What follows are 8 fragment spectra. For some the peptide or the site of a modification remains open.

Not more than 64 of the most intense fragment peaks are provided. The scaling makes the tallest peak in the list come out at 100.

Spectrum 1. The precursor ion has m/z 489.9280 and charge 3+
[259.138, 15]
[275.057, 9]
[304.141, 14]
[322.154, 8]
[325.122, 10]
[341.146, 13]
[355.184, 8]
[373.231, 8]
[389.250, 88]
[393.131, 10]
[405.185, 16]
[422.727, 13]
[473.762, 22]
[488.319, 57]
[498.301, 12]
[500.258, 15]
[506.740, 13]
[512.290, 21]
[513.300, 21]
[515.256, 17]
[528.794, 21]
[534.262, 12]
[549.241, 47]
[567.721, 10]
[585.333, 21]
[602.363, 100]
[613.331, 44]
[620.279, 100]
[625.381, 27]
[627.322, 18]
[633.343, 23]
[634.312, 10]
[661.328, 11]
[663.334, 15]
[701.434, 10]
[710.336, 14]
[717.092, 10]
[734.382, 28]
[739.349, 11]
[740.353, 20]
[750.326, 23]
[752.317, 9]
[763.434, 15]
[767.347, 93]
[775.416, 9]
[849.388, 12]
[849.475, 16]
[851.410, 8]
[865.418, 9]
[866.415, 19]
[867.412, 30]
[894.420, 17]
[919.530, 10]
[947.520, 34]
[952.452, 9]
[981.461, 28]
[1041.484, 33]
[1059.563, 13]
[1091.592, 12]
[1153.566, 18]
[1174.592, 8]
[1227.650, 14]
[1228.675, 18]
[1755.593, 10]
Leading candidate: (-18.01)-EQTAHAFVNVLTR (confidence 70%)
Neutral mass: 1466.762 Da
Fragment matches:
y3	389.250
y4	488.319
y5	602.363
y6	701.434
y8	919.530
y9(2+)	528.794
y11	1228.675
b3	341.146
b5	549.241
b6	620.279
b7	767.347
b8	866.415
y2-NH3	259.138
y5-NH3	585.333
b7-NH3	750.326
b8-NH3	849.388
b11-H2O	1174.592
a7	739.349

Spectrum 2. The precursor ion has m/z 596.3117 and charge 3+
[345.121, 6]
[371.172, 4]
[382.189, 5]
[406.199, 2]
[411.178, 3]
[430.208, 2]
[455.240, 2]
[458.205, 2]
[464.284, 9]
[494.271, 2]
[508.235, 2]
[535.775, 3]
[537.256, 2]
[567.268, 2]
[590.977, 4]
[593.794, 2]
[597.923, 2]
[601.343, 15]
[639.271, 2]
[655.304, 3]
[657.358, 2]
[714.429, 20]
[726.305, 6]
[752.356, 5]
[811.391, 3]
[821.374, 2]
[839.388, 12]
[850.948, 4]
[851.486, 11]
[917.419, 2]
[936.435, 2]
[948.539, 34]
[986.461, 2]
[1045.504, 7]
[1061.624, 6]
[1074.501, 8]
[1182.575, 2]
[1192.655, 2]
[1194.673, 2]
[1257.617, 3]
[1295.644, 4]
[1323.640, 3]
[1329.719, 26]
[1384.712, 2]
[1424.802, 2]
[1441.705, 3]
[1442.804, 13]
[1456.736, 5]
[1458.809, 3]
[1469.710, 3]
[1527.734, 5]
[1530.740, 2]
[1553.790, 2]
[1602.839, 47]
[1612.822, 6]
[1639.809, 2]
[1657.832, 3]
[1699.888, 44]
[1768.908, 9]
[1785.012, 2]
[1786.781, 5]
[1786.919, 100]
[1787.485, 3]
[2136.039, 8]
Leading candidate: SPC(+57.02)LHMLPHLHFGLK (confidence 99%)
Calculated mass: 1785.9171 Da | Backbone bonds with an ion: 12 of 14 | Protein: Lysine--tRNA ligase (Kars1, Q99MN1) | Position in protein: 205-219 | Neutral mass: 1785.913 Da
Fragment matches:
y4	464.284
y5	601.343
y6	714.429
y7	851.486
y8	948.539
y9	1061.624
y10	1192.655
y11	1329.719
y12	1442.804
y13	1602.839
y14	1699.888
b3	345.121
b4	458.205
b6	726.305
b7	839.388
b8	936.435
b9(2+)	537.256
b10(2+)	593.794
b11	1323.640
b13	1527.734
b7-H2O	821.374
a4	430.208
a7	811.391
a11	1295.644
precursor	1786.919
int(PC(+57.02)L)	371.172
int(LHM)	382.189
int(C(+57.02)LH)	411.178
int(LHFG)	455.240
int(PC(+57.02)LH)	508.235
int(PC(+57.02)LHM)	639.271
int(PC(+57.02)LHML)	752.356

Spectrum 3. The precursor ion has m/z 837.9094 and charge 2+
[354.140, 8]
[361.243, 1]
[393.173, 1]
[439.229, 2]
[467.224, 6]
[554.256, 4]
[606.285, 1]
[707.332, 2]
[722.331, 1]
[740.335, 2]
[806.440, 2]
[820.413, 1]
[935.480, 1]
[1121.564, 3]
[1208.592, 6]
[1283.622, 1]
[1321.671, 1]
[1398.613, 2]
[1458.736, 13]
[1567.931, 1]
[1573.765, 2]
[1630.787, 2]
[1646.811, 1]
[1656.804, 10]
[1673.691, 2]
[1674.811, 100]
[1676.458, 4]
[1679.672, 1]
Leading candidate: TDHLSWEW(+31.99)NLTIK (confidence 85%)
Calculated mass: 1673.8049 Da | Backbone bonds with an ion: 8 of 12 | Protein: Rho GDP-dissociation inhibitor 1 (Arhgdia, Q99PT1) | Position in protein: 187-199 | Neutral mass: 1673.804 Da
Fragment matches:
y3	361.243
y6	806.440
y7	935.480
y8	1121.564
y9	1208.592
y10	1321.671
y11	1458.736
y12	1573.765
b3	354.140
b4	467.224
b5	554.256
b6	740.335
b6-H2O	722.331
a4	439.229
precursor	1674.811

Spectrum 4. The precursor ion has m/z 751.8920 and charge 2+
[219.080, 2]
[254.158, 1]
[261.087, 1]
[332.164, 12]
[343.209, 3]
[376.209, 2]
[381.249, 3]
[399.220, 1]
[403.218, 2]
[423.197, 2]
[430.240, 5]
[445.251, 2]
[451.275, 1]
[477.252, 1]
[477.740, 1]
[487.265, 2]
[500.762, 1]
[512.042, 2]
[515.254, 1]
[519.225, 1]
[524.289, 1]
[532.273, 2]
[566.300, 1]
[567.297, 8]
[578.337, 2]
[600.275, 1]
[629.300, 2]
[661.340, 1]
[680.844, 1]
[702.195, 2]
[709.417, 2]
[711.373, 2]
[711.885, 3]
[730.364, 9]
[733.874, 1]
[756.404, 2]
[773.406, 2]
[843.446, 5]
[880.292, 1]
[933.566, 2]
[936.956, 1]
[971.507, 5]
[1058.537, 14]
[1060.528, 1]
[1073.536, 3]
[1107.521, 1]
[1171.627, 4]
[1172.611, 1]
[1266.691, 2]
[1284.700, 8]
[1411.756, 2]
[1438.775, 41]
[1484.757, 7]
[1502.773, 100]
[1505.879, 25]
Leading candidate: M(+15.99)ALLSQLYHSPAR (confidence 99%)
Calculated mass: 1501.7711 Da | Backbone bonds with an ion: 9 of 12 | Protein: ELAV-like protein 1 (Elavl1, P70372) | Position in protein: 193-205 | Neutral mass: 1501.769 Da
Fragment matches:
y3	343.209
y4	430.240
y5	567.297
y6	730.364
y7	843.446
y8	971.507
y9	1058.537
y10	1171.627
y11	1284.700
b2	219.080
b3	332.164
b4	445.251
b5	532.273
b9	1073.536
y8-H2O(2+)	477.252
y8-NH3(2+)	477.740
y11-H2O	1266.691
b4-CH4SO	381.249
b7-NH3	756.404
precursor	1502.773

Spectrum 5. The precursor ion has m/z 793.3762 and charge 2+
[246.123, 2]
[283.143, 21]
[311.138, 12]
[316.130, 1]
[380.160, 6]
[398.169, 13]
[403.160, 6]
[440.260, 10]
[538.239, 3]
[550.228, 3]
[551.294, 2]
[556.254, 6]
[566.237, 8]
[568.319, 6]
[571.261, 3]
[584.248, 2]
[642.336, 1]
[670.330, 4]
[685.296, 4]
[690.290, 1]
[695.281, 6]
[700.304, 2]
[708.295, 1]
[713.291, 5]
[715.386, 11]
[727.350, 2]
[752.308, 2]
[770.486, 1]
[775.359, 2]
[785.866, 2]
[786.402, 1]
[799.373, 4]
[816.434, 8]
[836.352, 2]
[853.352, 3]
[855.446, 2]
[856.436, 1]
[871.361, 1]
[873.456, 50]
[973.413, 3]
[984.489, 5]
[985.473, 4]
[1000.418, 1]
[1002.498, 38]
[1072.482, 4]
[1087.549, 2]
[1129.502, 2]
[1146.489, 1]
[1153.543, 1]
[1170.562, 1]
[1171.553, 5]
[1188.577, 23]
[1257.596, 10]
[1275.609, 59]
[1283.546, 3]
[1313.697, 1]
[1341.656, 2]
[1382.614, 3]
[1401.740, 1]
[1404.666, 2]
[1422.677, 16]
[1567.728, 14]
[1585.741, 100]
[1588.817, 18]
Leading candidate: YFSWEGTFQHVGK (confidence 99%)
Calculated mass: 1584.7361 Da | Backbone bonds with an ion: 11 of 12 | Protein: Elongation factor 1-gamma (Eef1g, Q9D8N0) | Position in protein: 416-428 | Neutral mass: 1584.738 Da
Fragment matches:
y4	440.260
y5	568.319
y6	715.386
y7	816.434
y8	873.456
y9	1002.498
y10	1188.577
y11	1275.609
y12	1422.677
b2	311.138
b3	398.169
b4	584.248
b5	713.291
b7	871.361
b9	1146.489
b10	1283.546
b11	1382.614
y5-NH3	551.294
y8-H2O	855.446
y8-NH3	856.436
y9-H2O	984.489
y9-NH3	985.473
y10-H2O	1170.562
y10-NH3	1171.553
y11-H2O	1257.596
y12-H2O	1404.666
b3-H2O	380.160
b4-H2O	566.237
b5-H2O	695.281
b6-H2O	752.308
b7-H2O	853.352
b8-H2O	1000.418
a2	283.143
a4	556.254
a5	685.296
precursor	1585.741
int(WE)	316.130
int(SWE)	403.160
int(FSWE)	550.228

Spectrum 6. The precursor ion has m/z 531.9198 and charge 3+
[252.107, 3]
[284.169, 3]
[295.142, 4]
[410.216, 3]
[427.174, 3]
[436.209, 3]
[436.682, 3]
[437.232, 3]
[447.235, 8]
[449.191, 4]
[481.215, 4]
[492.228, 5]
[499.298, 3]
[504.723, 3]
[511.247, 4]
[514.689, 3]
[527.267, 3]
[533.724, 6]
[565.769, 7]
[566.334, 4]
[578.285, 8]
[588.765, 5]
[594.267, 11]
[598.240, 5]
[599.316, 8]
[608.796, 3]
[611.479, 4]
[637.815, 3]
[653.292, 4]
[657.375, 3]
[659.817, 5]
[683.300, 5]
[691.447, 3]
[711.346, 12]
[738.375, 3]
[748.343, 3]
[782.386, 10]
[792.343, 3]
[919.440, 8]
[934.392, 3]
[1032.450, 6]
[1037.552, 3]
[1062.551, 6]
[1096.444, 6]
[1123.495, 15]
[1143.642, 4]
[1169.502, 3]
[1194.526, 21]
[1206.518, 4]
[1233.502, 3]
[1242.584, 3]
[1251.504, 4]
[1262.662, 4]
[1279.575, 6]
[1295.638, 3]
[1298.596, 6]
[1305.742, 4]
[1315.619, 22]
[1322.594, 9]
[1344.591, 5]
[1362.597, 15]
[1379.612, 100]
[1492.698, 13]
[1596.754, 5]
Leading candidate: TLGQAGM(+15.99)HATYYHK (confidence 99%)
Calculated mass: 1592.7406 Da | Backbone bonds with an ion: 10 of 13 | Protein: Mitochondrial import receptor subunit TOM40 homolog (Tomm40, Q9QYA2) | Position in protein: 264-277 | Neutral mass: 1592.738 Da
Fragment matches:
y2	284.169
y3	447.235
y5	711.346
y6	782.386
y7	919.440
y9	1123.495
y10	1194.526
y11	1322.594
y12	1379.612
y13	1492.698
y10-H2O(2+)	588.765
y11-NH3(2+)	653.292
y12-CH4SO	1315.619
y12-NH3	1362.597
b6-NH3	511.247

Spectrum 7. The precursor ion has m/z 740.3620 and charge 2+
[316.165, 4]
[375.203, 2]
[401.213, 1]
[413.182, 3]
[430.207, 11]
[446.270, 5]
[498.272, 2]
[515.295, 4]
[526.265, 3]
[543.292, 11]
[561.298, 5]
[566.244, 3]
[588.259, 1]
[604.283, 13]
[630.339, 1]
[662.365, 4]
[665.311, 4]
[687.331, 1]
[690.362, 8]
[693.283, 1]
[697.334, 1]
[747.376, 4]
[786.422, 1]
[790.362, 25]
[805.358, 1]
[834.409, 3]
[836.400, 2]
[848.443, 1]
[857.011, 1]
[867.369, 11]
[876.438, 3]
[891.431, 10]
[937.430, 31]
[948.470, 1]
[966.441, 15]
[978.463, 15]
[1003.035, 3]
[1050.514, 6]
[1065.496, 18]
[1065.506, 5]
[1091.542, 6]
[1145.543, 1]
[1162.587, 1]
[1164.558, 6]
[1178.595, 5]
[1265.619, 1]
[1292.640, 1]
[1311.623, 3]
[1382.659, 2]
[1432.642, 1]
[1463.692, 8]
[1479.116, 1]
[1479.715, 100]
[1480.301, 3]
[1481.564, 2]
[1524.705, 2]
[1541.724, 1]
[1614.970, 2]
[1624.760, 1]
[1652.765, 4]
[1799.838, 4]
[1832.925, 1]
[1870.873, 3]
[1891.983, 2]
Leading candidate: PAFNLFWAGWDR (confidence 99%)
Calculated mass: 1478.7095 Da | Backbone bonds with an ion: 7 of 11 | Protein: Protease 1 (P15636) | Position in protein: 330-341 | Neutral mass: 1478.709 Da
Fragment matches:
y5	604.283
y6	790.362
y7	937.430
y8	1050.514
y9	1164.558
y10	1311.623
y11	1382.659
b3	316.165
b4	430.207
b5	543.292
b6	690.362
b7	876.438
b4-NH3	413.182
b5-NH3	526.265
a5	515.295
a6	662.365
a7	848.443
precursor	1479.715
int(FNL)	375.203

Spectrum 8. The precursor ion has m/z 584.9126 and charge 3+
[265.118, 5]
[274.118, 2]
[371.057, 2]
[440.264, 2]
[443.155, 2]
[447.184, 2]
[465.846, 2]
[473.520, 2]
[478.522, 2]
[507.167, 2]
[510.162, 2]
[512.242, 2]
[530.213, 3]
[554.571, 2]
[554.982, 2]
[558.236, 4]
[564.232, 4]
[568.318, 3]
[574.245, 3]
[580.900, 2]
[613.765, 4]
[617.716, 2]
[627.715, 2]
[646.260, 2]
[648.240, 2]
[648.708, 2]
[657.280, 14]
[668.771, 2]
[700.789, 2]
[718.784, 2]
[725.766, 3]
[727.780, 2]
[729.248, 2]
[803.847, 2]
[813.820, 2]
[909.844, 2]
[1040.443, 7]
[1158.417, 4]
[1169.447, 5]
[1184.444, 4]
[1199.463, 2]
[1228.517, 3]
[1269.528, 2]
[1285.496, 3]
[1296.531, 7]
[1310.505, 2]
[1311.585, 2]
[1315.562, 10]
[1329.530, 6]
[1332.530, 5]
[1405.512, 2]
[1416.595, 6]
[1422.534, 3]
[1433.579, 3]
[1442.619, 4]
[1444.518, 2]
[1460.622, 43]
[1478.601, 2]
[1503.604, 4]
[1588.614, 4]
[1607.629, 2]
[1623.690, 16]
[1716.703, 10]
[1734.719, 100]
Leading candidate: EYFSWEGTFQHVGK plus a calcium ion in place of two protons (+37.947 Da), site not determined (confidence 90%)
Protein: Elongation factor 1-gamma (Eef1g, Q9D8N0) | Position in protein: 415-428 | Neutral mass: 1751.716 Da
Fragment matches:
y4	440.264
y5	568.318
y9	1040.443
y10(2+)	613.765
y11(2+)	657.280
y12	1460.622
y13	1623.690
b11(2+)	725.766
y11-NH3	1296.531
y12-H2O	1442.619
b13-H2O	1588.614
a2	265.118

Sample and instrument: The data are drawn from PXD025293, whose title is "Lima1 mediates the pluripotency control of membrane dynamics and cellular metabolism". The sample material stems from Mus musculus. The proteins had been digested by trypsin. The peptides were measured on timsTOF Pro. Fragment m/z values are singly charged equivalents where a charge could be assigned, and as recorded otherwise.